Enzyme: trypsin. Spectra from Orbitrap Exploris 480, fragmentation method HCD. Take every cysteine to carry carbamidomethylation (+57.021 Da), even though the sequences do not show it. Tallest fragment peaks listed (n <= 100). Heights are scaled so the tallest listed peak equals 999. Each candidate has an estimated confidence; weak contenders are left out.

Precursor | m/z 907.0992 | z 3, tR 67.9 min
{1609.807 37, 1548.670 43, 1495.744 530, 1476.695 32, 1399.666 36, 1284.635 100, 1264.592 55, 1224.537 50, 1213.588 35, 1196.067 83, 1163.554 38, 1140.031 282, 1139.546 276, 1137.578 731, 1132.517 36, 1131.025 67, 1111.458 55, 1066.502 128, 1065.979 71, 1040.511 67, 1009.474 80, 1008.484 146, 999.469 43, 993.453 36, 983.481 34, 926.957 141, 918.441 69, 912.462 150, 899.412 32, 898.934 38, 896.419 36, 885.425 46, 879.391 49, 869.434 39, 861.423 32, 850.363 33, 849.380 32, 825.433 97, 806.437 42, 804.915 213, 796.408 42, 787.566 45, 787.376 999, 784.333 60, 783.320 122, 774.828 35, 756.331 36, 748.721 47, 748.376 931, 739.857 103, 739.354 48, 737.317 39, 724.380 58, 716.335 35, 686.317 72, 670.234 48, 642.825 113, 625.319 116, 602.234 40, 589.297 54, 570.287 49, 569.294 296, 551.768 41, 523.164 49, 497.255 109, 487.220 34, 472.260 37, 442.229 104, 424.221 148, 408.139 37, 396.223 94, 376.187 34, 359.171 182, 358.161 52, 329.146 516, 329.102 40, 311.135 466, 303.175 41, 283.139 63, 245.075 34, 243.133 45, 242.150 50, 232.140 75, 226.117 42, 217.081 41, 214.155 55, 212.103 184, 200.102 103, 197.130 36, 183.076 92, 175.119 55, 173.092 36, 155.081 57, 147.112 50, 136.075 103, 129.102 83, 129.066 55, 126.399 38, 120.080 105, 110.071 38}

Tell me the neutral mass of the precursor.
2718.276 Da. Working: subtract the proton mass 1.00728 from the m/z, then multiply by 3.

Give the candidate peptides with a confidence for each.
EAQIFDYN[Deamidated]EIPNFPQSTVQGHAGR
Certainty: 99%

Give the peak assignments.
748.38 [y14++], 1137.58 [y11], 1495.74 [y14], 329.15 [b3], 311.14 [b3-H2O], 569.29 [y11++], 1139.55 [y20++], 804.92 [y15++], 212.10 [internal-PN], 359.17 [internal-PNF], 912.46 [y9], 424.22 [b4-H2O], 1008.48 [y18++], 926.96 [y17++], 625.32 [y6], 642.83 [y12++], 497.26 [y5], 120.08 [imm(F)], 442.23 [b4], 136.08 [imm(Y)], 739.86 [y14-NH3++], 200.10 [internal-AQ], 1284.64 [y12], 825.43 [y8], 183.08 [b2-H2O], 1196.07 [y21++], 232.14 [y2], 686.32 [b6-H2O], 1065.98 [y19++], 918.44 [y17-NH3++], 1131.03 [y20-NH3++], 1040.51 [y10], 724.38 [y7], 1264.59 [b23-NH3++], 214.16 [internal-QI-CO], 1111.46 [b9], 175.12 [y1], 129.07 [internal-AG], 589.30 [b5], 358.16 [internal-N[Deamidated]EI], 242.15 [internal-QI], 1224.54 [b10], 523.16 [internal-DYN[Deamidated]E], 739.35 [y14-H2O++], 243.13 [internal-EI], 999.47 [y18-H2O++], 226.12 [internal-PQ], 796.41 [y15-NH3++], 303.18 [y3], 217.08 [internal-N[Deamidated]E-CO], 869.43 [y16++], 110.07 [imm(H)], 408.14 [internal-YN[Deamidated]E], 173.09 [a2], 245.08 [internal-N[Deamidated]E], 376.19 [internal-IFD], 850.36 [b7-NH3], 849.38 [b7-H2O]

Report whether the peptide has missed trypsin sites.
There are none.

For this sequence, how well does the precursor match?
Theory gives m/z 907.0964; the error is then +3.1 ppm.